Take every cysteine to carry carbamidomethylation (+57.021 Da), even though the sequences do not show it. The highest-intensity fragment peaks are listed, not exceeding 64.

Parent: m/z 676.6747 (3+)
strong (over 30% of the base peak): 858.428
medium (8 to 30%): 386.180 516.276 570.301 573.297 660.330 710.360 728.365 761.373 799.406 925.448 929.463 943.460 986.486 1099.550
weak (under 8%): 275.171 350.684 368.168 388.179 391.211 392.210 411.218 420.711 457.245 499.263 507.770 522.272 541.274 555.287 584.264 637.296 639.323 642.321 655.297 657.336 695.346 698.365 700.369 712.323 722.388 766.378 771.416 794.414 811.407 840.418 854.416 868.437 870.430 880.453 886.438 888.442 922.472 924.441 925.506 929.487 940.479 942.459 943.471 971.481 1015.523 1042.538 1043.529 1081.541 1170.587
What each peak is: {"y3 +AGK": 275.171, "y6 +PGS": 516.276, "y7 +G": 573.297, "y8 +S": 660.330, "y9 +T": 761.373, "y10 +P": 858.428, "y11 +A": 929.463, "y12 +G": 986.486, "b3 +TFH": 386.180, "b4 +L": 499.263, "b5 +A": 570.301, "b6 +S": 657.336, "b7 +A": 728.365, "b8 +A": 799.406, "b9 +S": 886.438, "b10 +G": 943.460, "b12 +VG": 1099.550, "b13 +A": 1170.587, "y7-H2O": 555.287, "y8-H2O": 642.321, "y10-H2O": 840.418, "y10-H2O++": 420.711, "b3-H2O": 368.168, "b6-H2O": 639.323, "b7-H2O": 710.360, "b10-H2O": 925.448, "b12-H2O": 1081.541, "b12-H2O++": 541.274, "a8": 771.416}
Possible sequences:
- TFHLASAASGVGAPTSGPGSAGK (prob. 99%)
PTMs: none
Molecular formula: C87H138N26O30
Calculated mass: 2027.0072 Da
Mass error: -2.4 ppm
Cleavages seen: 16 of 22
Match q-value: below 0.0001
Observed mass: 2027.002 Da

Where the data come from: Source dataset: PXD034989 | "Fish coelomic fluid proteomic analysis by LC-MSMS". Peptides were produced with trypsin as the protease. Which instrument? timsTOF Pro.